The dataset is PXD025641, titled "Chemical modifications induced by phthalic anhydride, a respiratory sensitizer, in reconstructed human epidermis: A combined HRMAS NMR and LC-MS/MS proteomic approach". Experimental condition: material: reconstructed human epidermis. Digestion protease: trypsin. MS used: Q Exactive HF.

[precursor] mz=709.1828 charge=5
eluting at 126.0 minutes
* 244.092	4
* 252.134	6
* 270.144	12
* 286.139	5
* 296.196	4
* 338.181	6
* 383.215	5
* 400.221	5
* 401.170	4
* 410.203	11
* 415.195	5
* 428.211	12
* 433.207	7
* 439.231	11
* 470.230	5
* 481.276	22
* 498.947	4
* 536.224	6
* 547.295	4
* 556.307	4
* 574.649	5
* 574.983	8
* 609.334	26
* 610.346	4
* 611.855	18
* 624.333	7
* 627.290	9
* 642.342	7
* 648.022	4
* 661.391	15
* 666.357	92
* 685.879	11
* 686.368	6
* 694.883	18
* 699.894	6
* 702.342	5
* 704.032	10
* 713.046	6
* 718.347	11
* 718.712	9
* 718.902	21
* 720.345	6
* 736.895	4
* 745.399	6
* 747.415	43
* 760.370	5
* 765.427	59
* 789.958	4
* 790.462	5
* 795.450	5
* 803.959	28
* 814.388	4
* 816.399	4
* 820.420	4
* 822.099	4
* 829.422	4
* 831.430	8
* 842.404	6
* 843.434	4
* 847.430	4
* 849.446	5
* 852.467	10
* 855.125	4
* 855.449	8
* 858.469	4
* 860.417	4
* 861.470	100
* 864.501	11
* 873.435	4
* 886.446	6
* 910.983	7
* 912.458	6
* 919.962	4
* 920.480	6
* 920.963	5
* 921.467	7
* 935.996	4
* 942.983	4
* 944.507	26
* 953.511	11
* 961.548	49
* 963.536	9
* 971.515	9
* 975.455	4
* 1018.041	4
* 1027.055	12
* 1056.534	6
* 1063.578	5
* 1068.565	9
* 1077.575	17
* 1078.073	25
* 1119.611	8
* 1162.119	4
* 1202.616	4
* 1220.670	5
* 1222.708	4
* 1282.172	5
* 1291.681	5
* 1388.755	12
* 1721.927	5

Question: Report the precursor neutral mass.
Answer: The neutral mass is 3540.878 Da, from (m/z − 1.00728) × 5.

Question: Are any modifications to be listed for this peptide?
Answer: None.

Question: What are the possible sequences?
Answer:
* KKRPIHLSFDVDGLDPSFTPATGTPVVGGLTYR [0.99]

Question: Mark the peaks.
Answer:
252.134 int(TPA-H2O)
270.144 int(TPA)
286.139 int(DGL)
296.196 int(PVV)
338.181 y2
383.215 y7++
401.170 int(DGLD)
428.211 int(PATGT)
433.207 int(PSFT)
439.231 y3
481.276 y9++
574.649 b15+++
574.983 b15+++ 13C
609.334 y5
611.855 b10++
661.391 b11++
666.357 y6
685.879 y14-H2O++
686.368 y14-NH3++
694.883 y14++
718.712 b19+++
718.902 b12++
736.895 y15-NH3++
745.399 y15++
747.415 b13++
765.427 y7
795.450 b14-NH3++
803.959 b14++
852.467 b15-H2O++
861.470 b15++
864.501 y8
910.983 y18++
944.507 y9-NH3
953.511 b17++
961.548 y9
1018.041 b18-H2O++
1027.055 b18++
1068.565 b19-H2O++
1077.575 b19++
1078.073 b19++ 13C
1119.611 y11
1220.670 y12
1222.708 b10
1282.172 b24-H2O++
1291.681 y13
1388.755 y14
1721.927 b15

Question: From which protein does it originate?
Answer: Arginase-1 (ARG1, P05089), residues 223 to 255.